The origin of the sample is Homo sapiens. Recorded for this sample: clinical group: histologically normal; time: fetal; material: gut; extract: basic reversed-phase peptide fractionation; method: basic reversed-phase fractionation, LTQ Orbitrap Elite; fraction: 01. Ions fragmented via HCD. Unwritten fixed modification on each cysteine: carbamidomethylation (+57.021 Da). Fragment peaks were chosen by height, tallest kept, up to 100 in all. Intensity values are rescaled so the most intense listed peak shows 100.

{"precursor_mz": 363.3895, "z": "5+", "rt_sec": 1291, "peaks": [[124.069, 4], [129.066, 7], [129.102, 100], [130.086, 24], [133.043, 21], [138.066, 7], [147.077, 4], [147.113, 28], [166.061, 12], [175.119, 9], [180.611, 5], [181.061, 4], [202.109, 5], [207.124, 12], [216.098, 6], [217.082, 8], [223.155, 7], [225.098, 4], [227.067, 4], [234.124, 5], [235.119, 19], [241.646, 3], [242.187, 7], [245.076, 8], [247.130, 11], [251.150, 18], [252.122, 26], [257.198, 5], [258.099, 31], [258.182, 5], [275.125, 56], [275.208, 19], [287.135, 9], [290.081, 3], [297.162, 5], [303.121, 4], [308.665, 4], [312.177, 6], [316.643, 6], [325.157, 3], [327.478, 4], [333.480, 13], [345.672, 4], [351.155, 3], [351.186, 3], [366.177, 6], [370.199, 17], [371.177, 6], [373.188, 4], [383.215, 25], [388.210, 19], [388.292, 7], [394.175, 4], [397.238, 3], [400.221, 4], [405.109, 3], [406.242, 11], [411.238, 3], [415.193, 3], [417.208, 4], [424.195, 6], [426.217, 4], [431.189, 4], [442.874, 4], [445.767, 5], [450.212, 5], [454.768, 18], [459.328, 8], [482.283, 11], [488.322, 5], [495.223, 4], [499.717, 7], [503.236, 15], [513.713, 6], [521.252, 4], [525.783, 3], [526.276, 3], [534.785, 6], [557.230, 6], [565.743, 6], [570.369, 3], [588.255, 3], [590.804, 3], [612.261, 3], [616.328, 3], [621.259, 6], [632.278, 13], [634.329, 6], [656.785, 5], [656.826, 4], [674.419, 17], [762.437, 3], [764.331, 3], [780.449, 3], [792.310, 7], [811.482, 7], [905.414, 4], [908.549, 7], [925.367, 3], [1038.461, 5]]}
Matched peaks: y1-H2O 129.10, y1-NH3 130.09, Imm-C(cam) 133.04, y1 147.11, a2 223.16, b2 251.15, y2-H2O 257.20, y2-NH3 258.18, y2 275.21, int. SQA 287.14, b5 2+ 308.67, int. HLD 366.18, b3-H2O 370.20, b6 2+ 373.19, b3 388.21, y3 388.29, y7-H2O 2+ 397.24, int. SQAL 400.22, int. DEC 405.11, y7 2+ 406.24, int. HSQA 424.20, y8-H2O 2+ 445.77, int. PHSQ 450.21, y8 2+ 454.77, y4 459.33, int. HLDE 495.22, int. HHLD 503.24, y9-H2O 2+ 525.78, y9-NH3 2+ 526.28, y9 2+ 534.79, y5-NH3 570.37, b5 616.33, int. PHSQAL 634.33, y11 2+ 656.83, y6 674.42, y7 811.48
Match: IHHLDECPHSQALKK
Chance of being right: 0.99
Competing matches: none in contention
Modifications: only the fixed ones
Theoretical neutral mass: 1811.9101 Da
Mass error: +0.6 ppm
Explained intensity: 47%
Bonds covered: 12 of 14
Source protein: Anterior gradient protein 2 homolog (AGR2, O95994)
Taxon: Homo sapiens
Order not shown by the fragments: I1-H2, S10-Q11